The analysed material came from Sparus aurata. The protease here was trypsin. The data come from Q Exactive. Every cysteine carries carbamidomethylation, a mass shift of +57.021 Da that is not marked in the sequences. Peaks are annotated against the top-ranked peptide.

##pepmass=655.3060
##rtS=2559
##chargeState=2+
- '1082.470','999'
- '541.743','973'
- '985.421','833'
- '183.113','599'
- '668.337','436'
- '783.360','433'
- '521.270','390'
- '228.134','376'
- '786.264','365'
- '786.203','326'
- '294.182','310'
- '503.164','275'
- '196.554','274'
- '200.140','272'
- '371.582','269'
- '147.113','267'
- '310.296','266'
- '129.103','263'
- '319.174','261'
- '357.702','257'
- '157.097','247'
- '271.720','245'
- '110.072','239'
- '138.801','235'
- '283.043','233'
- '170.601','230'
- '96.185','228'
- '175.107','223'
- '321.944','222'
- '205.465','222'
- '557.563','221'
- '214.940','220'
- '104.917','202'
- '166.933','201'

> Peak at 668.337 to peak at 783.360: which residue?
Subtraction gives 115.023, which matches the residue mass of aspartate (D) (115.027).

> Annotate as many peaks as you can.
a2 200.140, b2 228.134, y3 319.174, y5 521.270, y10^2+ 541.743, y6 668.337, y7 783.360, y9 985.421, y10 1082.470

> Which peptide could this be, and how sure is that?
INPSDDFTTGSR - very strong, 99%

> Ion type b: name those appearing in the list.
b2.

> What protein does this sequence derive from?
Phenazine biosynthesis like protein domain containing (PBLD, A0A671YQH4), residues 91 to 102.

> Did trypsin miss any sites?
No missed cleavages.

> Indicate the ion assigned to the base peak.
The m/z 1082.470 peak is y10, meaning the last 10 residues (PSDDFTTGSR), charge 1+.